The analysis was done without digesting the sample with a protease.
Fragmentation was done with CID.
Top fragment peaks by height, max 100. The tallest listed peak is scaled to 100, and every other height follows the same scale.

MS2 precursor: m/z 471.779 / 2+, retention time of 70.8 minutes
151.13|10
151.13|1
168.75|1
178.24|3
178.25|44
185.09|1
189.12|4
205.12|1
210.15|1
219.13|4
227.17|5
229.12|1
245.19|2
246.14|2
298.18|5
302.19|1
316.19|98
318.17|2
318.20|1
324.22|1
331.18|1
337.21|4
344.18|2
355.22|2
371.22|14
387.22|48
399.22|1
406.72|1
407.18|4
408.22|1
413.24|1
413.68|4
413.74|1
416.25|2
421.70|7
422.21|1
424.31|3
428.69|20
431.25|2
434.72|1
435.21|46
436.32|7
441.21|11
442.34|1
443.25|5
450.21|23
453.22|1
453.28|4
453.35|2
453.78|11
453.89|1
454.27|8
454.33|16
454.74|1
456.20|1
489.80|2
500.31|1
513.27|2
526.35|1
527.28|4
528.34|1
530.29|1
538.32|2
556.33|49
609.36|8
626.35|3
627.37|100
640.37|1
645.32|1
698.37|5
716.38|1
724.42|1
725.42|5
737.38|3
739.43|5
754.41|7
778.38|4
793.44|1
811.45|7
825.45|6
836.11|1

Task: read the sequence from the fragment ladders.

With a charge of 2+, the precursor at m/z 471.779 amounts to 941.543 Da as a neutral molecule.

For the y series, read from the C-terminus and start from water plus a proton (19.018):
y2 219.13: +200.11 = a gap that could be L/I + S, or T + V
y3 316.19: +97.06 = P
y4 387.22: +71.03 = A
y5 500.31: +113.09 = L/I
y7 716.38: +216.07 = a gap that could be D + T, or E + S
Last y -> MH+ (whole peptide): 226.17 = a mass that would fit L/I + L/I

From a start of one proton (1.007), the b ions read from the N-terminal end:
b2 227.17: +226.16 = a mass that would fit L/I + L/I
b4 443.25: +216.08 = a gap that could be C + L/I, or D + T, or E + S
b5 556.33: +113.08 = L/I
b6 627.37: +71.04 = A
b7 724.42: +97.05 = P
b8 811.45: +87.03 = S
(MH+ - H2O) less the final b ion: 113.09 = L/I

Putting the steps together: <gap 226.16><gap 216.08>LAPSL. This is not a full sequence. I and L are not distinguished.

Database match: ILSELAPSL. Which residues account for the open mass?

IL accounts for the 226.16 gap (calc. 226.168).
SE accounts for the 216.08 gap (calc. 216.075).
Calculated mass 941.543 Da; observed 941.543 Da.

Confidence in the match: confident, 99%
Peaks accounted for: 185.09 = int PS, 219.13 = y2, 227.17 = b2, 298.18 = y3-H2O, 316.19 = y3, 387.22 = y4, 443.25 = b4, 500.31 = y5, 528.34 = a5, 538.32 = b5-H2O, 556.33 = b5, 609.36 = b6-H2O, 627.37 = b6, 698.37 = y7-H2O, 716.38 = y7, 724.42 = b7, 793.44 = b8-H2O, 811.45 = b8
Further peaks fit a co-eluting peptide: ALLDNNIGL/2 at m/z 471.77, with 189.12 = y2, 413.24 = b4, 416.25 = y4, 527.28 = b5, 530.29 = y5, 645.32 = y6, 754.41 = b7